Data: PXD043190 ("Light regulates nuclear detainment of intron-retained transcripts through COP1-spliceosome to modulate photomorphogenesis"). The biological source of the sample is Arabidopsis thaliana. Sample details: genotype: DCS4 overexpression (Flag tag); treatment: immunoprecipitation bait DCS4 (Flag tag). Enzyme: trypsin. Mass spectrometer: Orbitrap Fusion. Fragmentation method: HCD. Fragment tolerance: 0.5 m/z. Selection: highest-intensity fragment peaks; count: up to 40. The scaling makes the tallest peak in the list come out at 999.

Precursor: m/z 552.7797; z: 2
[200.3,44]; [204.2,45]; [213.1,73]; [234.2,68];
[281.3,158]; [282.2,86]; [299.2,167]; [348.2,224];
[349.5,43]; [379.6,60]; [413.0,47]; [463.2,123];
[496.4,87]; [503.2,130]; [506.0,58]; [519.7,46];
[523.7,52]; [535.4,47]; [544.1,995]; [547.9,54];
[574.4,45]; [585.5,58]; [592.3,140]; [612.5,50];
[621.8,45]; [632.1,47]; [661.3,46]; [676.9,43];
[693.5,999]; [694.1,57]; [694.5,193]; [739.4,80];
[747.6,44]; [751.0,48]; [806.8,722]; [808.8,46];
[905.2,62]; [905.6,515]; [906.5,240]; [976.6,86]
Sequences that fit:
* QAVITEDGSGK (99%)
Modified residues: none
Mass error: -0.9 ppm
Matched intensity: 76%
Backbone bonds with an ion: 8 of 10
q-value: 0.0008
Measured neutral mass: 1103.545 Da
Interpreted peaks:
[200.3,44] (b2); [204.2,45] (y2); [213.1,73] (unassigned); [234.2,68] (unassigned);
[281.3,158] (b3-H2O); [282.2,86] (unassigned); [299.2,167] (b3); [348.2,224] (y4);
[349.5,43] (unassigned); [379.6,60] (unassigned); [413.0,47] (unassigned); [463.2,123] (y5);
[496.4,87] (b5-NH3); [503.2,130] (unassigned); [506.0,58] (unassigned); [519.7,46] (unassigned);
[523.7,52] (unassigned); [535.4,47] (unassigned); [544.1,995] (prec-H2O^2); [547.9,54] (unassigned);
[574.4,45] (y6-H2O); [585.5,58] (unassigned); [592.3,140] (y6); [612.5,50] (unassigned);
[621.8,45] (unassigned); [632.1,47] (unassigned); [661.3,46] (unassigned); [676.9,43] (unassigned);
[693.5,999] (y7); [694.1,57] (unassigned); [694.5,193] (unassigned); [739.4,80] (b7-H2O);
[747.6,44] (unassigned); [751.0,48] (unassigned); [806.8,722] (y8); [808.8,46] (unassigned);
[905.2,62] (unassigned); [905.6,515] (y9); [906.5,240] (y9 isotope); [976.6,86] (y10)